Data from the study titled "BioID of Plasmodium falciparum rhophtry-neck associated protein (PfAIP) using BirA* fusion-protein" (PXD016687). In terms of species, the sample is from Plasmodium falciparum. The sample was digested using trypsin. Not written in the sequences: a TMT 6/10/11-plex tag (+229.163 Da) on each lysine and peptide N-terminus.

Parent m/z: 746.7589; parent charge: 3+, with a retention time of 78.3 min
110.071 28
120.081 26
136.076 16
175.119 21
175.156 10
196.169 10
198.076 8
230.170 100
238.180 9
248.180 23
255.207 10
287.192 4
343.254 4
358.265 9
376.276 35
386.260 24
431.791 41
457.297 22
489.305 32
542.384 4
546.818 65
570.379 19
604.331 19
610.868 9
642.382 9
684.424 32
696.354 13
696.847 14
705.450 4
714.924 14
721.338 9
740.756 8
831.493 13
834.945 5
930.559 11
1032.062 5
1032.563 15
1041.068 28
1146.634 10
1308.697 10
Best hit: GVAINFVTN[+0.9840]DDKEK
Assignment confidence: very strong
Competing matches: nothing close
Calculated monoisotopic mass: 2237.2512 Da | Error: +1.6 ppm | Bond coverage: 12 of 13 | Protein: RNA helicase (Q2PZH3) | Location: 360-373 | Taxon: Plasmodium falciparum | Residues whose order the peaks leave open: K12-E13
Fragment ions: {"120.081": "imm(F)", "230.170": "cleaved tag", "287.192": "b1+", "358.265": "a2+", "376.276": "y1+", "386.260": "b2+", "431.791": "y3++", "457.297": "b3+", "489.305": "y4++", "542.384": "a4+", "546.818": "y5++", "570.379": "b4+", "604.331": "y6++", "684.424": "b5+", "740.756": "precursor-H2O+++", "831.493": "b6+", "834.945": "y10++", "930.559": "b7+", "1146.634": "b9+", "1308.697": "y7+"}